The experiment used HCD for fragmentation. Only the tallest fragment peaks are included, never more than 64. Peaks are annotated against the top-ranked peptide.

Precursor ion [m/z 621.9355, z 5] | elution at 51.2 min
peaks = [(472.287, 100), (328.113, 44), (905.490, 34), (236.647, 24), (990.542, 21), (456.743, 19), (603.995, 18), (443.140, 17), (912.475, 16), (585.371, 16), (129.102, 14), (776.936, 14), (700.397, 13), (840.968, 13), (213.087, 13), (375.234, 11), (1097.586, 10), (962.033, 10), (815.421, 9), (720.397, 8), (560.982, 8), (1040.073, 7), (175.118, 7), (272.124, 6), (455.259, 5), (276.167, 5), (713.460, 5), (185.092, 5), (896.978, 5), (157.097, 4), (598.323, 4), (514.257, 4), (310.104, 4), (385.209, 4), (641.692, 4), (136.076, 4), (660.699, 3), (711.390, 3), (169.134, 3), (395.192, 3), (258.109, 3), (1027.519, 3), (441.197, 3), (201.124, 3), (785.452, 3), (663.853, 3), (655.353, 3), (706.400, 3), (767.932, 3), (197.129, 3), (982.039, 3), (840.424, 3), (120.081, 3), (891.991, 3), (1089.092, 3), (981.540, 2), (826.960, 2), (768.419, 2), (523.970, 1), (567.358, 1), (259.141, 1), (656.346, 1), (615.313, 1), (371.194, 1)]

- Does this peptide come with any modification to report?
  No, none.

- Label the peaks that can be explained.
  - 175.118: y1
- 276.167: y2
- 375.234: y3
- 472.287: y4
- 236.647: y4^2
- 700.397: y6
- 815.421: y7
- 912.475: y8
- 456.743: y8^2
- 514.257: y9^2
- 713.460: b6
- 663.853: b11^2
- 720.397: b12^2
- 776.936: b13^2
- 840.968: b14^2
- 560.982: b14^3
- 905.490: b15^2
- 603.995: b15^3
- 962.033: b16^2
- 641.692: b16^3
- 990.542: b17^2
- 660.699: b17^3
- 1040.073: b18^2
- 1097.586: b19^2
- 259.141: y2-NH3
- 455.259: y4-NH3
- 169.134: b3-H2O^2
- 711.390: b12-H2O^2
- 767.932: b13-H2O^2
- 768.419: b13-NH3^2
- 896.978: b15-NH3^2
- 981.540: b17-H2O^2
- 982.039: b17-NH3^2
- 129.102: internal GV-CO
- 157.097: internal GV
- 185.092: internal DP-CO
- 197.129: internal PV
- 201.124: internal SL
- 213.087: internal DP
- 258.109: internal QE
- 272.124: internal GVD
- 328.113: internal DPD
- 371.194: internal LQE
- 385.209: internal LGVD
- 441.197: internal PDDL
- 443.140: internal DPDD
- 136.076: imm Y

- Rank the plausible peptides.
  KLLETKPEYHSLLQELGVDPDDLPVTR
How sure: 0.99

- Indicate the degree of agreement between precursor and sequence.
  The computed m/z is 621.9352; the error is therefore +0.6 ppm.

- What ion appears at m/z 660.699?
  The peak at m/z 660.699 belongs to b17^3, i.e. the first 17 residues (KLLETKPEYHSLLQELG), charge 3+.

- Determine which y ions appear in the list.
  y1, y2, y3, y4, y6, y7, y8 and y9.

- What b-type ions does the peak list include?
  b6, b11, b12, b13, b14, b15, b16, b17, b18 and b19.